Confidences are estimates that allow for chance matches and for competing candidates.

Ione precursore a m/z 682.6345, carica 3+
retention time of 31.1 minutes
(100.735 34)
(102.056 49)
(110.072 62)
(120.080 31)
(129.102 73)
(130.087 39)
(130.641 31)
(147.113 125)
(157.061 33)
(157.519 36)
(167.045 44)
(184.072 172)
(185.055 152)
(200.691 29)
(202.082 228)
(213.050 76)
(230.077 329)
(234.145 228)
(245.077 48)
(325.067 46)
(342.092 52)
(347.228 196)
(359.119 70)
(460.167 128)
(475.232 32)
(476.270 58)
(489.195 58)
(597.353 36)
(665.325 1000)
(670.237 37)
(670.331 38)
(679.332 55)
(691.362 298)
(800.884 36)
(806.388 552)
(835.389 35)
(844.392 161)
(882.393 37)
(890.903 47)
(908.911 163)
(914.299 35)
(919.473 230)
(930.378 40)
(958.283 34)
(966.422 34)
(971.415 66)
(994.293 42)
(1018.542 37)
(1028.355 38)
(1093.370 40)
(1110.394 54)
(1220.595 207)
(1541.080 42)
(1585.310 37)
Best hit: NDESNEHSDVIDSQELSK
ID confidence: 99%
Other candidates: none in contention
Molecular formula: C81H128N24O38; Calculated mass: 2044.8821 Da; Precursor error: -0.2 ppm; Matched intensity: 63%; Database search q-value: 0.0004; Protein's organism: Homo sapiens; Observed mass: 2044.882 Da; Order not shown by the fragments: N5-E6, S8-D9, S13-Q14
Labelled peaks:
- y1, 147.113
- y2, 234.145
- y3, 347.228
- y4, 476.270
- y6, 691.362
- y7, 806.388
- y8, 919.473
- y9, 1018.542
- y11, 1220.595
- y12^2+, 679.332
- y14^2+, 800.884
- y15^2+, 844.392
- y16^2+, 908.911
- y17^2+, 966.422
- b2, 230.077
- b3, 359.119
- b9, 1028.355
- y1-18, 129.102
- y1-17, 130.087
- y12-18^2+, 670.331
- y15-18^2+, 835.389
- b2-17, 213.050
- b3-17, 342.092
- b10-17, 1110.394
- a2, 202.082
- int. DE, 245.077
- int. ESNE, 460.167
- immonium E, 102.056
- immonium H, 110.072

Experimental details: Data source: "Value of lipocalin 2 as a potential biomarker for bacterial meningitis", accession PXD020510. organism=Homo sapiens. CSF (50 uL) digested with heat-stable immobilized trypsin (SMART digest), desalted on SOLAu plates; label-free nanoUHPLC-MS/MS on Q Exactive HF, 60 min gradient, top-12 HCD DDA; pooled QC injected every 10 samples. Sample conditions: material: cerebrospinal fluid. Enzyme used for proteolysis: trypsin. Instrument used: Q Exactive HF.